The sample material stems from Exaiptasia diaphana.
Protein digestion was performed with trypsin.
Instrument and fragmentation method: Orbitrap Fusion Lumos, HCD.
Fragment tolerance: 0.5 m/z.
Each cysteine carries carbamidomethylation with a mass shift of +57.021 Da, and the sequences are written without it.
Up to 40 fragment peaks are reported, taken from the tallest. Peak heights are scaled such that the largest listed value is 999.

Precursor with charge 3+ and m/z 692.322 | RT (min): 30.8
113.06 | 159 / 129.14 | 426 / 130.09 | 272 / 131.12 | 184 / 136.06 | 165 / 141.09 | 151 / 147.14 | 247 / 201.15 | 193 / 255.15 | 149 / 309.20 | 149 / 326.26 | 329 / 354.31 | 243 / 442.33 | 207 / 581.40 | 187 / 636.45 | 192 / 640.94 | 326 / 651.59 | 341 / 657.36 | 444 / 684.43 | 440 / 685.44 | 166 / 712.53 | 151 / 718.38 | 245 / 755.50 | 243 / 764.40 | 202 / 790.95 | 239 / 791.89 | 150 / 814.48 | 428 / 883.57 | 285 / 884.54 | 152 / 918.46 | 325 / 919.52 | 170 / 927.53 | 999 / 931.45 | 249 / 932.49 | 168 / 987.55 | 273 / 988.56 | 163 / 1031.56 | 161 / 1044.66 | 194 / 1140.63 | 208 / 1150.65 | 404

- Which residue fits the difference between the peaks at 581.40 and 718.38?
  The distance between the peaks is 136.98, which fits the residue mass of histidine (H), 137.06.

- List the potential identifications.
  RGLDQSCNLISLHGCGCK, probability 99%

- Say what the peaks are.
  a1 or y1-H2O: 129.14
y1: 147.14
b3-H2O: 309.20
b4: 442.33
y5: 581.40
b6: 657.36
y6: 718.38
y8: 918.46
y8 iso1: 919.52
b8 or y16++: 931.45
y9: 1031.56
b9: 1044.66
b10-NH3: 1140.63

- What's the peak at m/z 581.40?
  The identity of the m/z 581.40 peak is y5: the last 5 residues (GCGCK), charge 1+.

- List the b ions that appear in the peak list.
  b4, b6 and b9.